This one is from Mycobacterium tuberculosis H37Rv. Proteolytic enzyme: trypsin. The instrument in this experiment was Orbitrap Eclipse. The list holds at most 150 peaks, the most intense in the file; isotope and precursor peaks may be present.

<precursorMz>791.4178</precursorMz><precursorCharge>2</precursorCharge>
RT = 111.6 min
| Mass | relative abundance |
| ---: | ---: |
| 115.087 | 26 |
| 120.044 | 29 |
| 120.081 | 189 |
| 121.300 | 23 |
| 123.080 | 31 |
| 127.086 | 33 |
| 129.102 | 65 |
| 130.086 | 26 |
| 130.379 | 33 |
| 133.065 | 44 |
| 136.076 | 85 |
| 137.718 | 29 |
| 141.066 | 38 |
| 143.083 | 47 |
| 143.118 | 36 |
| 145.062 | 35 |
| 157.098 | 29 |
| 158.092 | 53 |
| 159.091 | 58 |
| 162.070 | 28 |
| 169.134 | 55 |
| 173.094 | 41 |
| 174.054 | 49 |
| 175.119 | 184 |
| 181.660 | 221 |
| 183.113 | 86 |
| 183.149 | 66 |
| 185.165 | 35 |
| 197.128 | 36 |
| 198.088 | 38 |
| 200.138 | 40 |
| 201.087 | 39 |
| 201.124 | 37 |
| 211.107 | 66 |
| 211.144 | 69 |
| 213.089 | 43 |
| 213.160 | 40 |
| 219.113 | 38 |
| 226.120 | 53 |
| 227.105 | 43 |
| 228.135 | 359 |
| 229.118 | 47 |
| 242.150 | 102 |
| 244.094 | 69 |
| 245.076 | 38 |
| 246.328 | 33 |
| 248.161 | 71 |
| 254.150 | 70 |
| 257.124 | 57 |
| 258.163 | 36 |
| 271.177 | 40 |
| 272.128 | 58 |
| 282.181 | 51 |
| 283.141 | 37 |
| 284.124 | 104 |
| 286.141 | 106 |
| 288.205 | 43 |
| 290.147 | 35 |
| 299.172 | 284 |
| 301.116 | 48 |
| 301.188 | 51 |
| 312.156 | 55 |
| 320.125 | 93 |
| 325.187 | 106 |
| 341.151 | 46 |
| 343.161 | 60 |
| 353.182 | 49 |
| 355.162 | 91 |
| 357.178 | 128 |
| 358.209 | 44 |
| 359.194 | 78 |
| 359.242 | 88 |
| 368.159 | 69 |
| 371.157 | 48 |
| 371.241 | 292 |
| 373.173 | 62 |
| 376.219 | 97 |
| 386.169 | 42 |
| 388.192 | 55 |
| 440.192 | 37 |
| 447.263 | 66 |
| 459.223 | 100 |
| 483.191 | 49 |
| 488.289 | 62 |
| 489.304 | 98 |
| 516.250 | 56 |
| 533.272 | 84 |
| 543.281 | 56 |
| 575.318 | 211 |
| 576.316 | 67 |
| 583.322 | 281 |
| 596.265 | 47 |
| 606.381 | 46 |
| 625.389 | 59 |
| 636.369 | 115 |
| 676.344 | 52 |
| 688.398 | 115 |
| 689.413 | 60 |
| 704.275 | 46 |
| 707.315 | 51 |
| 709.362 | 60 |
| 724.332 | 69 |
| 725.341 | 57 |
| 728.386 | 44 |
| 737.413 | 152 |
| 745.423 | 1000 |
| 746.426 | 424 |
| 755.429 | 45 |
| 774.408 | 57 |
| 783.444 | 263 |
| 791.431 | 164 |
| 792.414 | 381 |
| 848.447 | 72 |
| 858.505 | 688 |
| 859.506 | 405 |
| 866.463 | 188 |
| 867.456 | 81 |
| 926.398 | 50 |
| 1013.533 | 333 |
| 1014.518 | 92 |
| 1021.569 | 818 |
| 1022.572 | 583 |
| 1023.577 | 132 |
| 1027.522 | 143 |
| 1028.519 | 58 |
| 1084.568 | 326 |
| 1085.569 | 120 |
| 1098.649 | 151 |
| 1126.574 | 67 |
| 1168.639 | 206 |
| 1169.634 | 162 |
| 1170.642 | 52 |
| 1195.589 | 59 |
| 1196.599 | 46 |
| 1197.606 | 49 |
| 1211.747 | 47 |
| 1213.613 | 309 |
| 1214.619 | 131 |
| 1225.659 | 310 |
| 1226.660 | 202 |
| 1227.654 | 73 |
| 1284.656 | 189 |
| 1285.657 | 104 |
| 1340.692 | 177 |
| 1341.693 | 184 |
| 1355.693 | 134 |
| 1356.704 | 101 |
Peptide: AGLDGFYLGLSEALR
Estimated confidence: 0.99
Could also be: nothing close
Formula: C72H112N18O22; Theoretical neutral mass: 1580.8199 Da; Intensity explained: 44%; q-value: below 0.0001; From protein: Decaprenylphosphoryl-2-keto-beta-D-erythro-pentose reductase (dprE2, P9WGS9); Order not shown by the fragments: A1-L3
Identified fragments: 120.081: imm. F, 136.076: imm. Y, 158.092: y1-NH3, 175.119: y1, 242.150: b3, 271.177: y2-NH3, 286.141: internal GLD, 288.205: y2, 320.125: internal DGF, 343.161: internal GLDG, 357.178: b4, 359.242: y3, 368.159: internal GFY, 447.263: internal YLGL, 483.191: internal DGFY, 488.289: y4, 575.318: y5, 576.316: y5 M+1, 688.398: y6, 724.332: b7, 725.341: b7 M+1, 728.386: y7-NH3, 745.423: y7, 746.426: y7 M+1, 858.505: y8, 859.506: y8 M+1, 1021.569: y9, 1022.572: y9 M+1, 1023.577: y9 M+2, 1168.639: y10, 1169.634: y10 M+1, 1170.642: y10 M+2, 1225.659: y11, 1226.660: y11 M+1, 1227.654: y11 M+2, 1340.692: y12, 1341.693: y12 M+1
Apparently also in the isolation window: LNAAEAFETFLQTK (2+, m/z 791.91): 228.135: b2, 248.161: y2, 299.172: b3, 376.219: y3, 489.304: y4, 636.369: y5, 866.463: y7, 1013.533: y8, 1084.568: y9, 1213.613: y10, 1284.656: y11, 1355.693: y12